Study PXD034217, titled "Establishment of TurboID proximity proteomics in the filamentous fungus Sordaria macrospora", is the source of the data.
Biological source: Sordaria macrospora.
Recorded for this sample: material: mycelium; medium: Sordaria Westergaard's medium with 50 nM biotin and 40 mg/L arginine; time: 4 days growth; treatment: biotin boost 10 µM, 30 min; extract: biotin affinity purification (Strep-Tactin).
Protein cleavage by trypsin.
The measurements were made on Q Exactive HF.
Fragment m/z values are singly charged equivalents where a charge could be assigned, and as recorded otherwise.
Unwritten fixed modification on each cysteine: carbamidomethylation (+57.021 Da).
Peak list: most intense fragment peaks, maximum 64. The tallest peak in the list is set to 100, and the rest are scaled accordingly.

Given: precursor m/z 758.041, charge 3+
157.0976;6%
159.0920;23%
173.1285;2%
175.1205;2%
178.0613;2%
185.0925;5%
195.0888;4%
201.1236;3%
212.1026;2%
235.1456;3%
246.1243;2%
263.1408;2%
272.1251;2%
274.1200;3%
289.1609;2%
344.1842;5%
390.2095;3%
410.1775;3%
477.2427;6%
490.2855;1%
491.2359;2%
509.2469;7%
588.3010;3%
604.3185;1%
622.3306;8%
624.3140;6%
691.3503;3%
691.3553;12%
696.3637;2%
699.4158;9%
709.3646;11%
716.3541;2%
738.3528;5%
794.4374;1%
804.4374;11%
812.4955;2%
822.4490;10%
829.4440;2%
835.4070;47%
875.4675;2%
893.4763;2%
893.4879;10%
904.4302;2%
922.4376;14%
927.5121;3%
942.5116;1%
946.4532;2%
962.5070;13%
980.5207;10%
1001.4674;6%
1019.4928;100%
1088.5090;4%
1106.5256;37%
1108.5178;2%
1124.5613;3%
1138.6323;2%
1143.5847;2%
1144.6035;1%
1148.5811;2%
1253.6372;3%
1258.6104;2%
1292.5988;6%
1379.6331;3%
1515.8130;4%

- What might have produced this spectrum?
  GHSGAVLSLASWSPSPNFSTGGR [0.99]

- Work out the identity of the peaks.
  157.0976 is SP-CO internal | 159.0920 is imm(W) | 173.1285 is LS-CO internal | 175.1205 is y1 | 185.0925 is SP internal | 195.0888 is b2 | 201.1236 is LS internal | 212.1026 is PN internal | 246.1243 is b6-H2O++ | 272.1251 is SPS internal | 274.1200 is SW internal | 289.1609 is y3 | 390.2095 is y4 | 410.1775 is b5 | 477.2427 is y5 | 491.2359 is b6-H2O | 509.2469 is b6 | 604.3185 is b7-H2O | 622.3306 is b7 | 624.3140 is y6 | 691.3503 is b8-H2O | 709.3646 is b8 | 738.3528 is y7 | 804.4374 is b9-H2O | 822.4490 is b9 | 835.4070 is y8 | 875.4675 is b10-H2O | 893.4879 is b10 | 904.4302 is y9-H2O | 922.4376 is y9 | 962.5070 is b11-H2O | 980.5207 is b11 | 1001.4674 is y10-H2O | 1019.4928 is y10 | 1088.5090 is y11-H2O | 1106.5256 is y11 | 1148.5811 is b12-H2O | 1253.6372 is b13 | 1292.5988 is y12 | 1379.6331 is y13

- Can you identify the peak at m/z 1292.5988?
  At m/z 1292.5988: y12, corresponding to the last 12 residues (WSPSPNFSTGGR), charge 1+.

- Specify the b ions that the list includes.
  b2, b5, b6, b7, b8, b9, b10, b11 and b13.

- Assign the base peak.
  The identity of the m/z 1019.4928 peak is y10: the last 10 residues (PSPNFSTGGR), charge 1+.